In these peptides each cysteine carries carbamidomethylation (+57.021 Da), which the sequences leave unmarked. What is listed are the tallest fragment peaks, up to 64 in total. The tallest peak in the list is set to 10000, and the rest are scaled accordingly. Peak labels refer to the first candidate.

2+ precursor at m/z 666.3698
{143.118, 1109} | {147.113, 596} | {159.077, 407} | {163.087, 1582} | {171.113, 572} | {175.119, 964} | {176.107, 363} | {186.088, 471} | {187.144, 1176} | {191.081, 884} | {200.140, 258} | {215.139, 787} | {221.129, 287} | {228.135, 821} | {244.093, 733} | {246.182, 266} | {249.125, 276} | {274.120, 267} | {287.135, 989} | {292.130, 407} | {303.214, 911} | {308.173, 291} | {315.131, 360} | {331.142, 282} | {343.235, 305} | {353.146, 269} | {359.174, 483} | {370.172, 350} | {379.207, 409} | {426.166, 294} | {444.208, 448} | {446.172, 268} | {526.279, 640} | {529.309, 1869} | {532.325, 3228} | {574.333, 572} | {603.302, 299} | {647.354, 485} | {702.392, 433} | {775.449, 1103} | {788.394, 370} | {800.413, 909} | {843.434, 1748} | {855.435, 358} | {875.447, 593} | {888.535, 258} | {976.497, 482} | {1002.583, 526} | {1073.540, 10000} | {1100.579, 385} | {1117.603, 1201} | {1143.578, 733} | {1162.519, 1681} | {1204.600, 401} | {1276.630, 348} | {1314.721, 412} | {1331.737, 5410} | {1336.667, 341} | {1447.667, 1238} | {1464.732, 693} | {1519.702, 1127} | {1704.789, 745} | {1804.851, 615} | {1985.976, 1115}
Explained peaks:
* 175.119 = y1 +R
* 532.325 = y4 +PLF
* 647.354 = y5 +D
* 775.449 = y6 +K
* 888.535 = y7 +I
* 1002.583 = y8 +N
* 1117.603 = y9 +D
* 215.139 = b2 +TL
* 444.208 = b4 +DN
* 800.413 = b7 +IKD
* 1100.579 = y9-NH3
* 187.144 = a2
* 1331.737 = prec
Rank 1: TLDNIKDPLFR, high, 99%
Modifications: none
Chemical formula: C60H98N16O18
Error: +0.4 ppm
Explained intensity: 29%
Bond coverage: 7 of 10
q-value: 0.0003

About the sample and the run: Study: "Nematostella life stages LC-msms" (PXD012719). Derived from Nematostella vectensis. The protease used was trypsin. The instrument in this experiment was Q Exactive. Fragment peaks have been charge-reduced to 1+ wherever their charge could be determined.